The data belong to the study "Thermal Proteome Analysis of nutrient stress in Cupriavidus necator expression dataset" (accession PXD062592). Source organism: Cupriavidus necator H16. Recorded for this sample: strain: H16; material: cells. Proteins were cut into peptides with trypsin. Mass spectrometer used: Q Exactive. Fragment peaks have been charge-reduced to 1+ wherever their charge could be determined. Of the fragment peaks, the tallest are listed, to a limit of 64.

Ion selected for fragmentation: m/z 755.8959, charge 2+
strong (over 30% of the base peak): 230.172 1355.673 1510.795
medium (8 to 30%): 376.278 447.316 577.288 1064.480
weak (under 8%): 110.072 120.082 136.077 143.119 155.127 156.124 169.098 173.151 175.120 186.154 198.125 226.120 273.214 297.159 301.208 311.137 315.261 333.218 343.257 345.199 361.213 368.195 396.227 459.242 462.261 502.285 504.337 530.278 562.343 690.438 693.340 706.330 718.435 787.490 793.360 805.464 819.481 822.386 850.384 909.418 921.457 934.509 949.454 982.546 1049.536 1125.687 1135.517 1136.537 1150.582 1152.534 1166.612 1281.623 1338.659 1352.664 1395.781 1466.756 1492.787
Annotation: y1 376.28, y2 447.32, y3 562.34, y5 718.44, y6 805.46, y7 934.51, y8 1049.54, y9 1150.58, b1 361.21, b2 462.26, b3 577.29, b4 706.33, b5 793.36, b6 850.38, b7 949.45, b8 1064.48, b9 1135.52, y7-NH3++ 459.24, a1 333.22, a6 822.39, a7 921.46, p 1510.80, cleaved tag 230.17
Ranking:
  (tmt)-MTDESGVDAK(tmt) (confidence 99%)
Monoisotopic mass: 1509.7751 Da; Precursor error: +1.5 ppm; Matched intensity: 65%; Bond coverage: 9 of 9; From protein: Inorganic pyrophosphatase (ppa, Q0KDM7); Residues: 96-105; Measured neutral mass: 1509.777 Da; Order taken from the database: none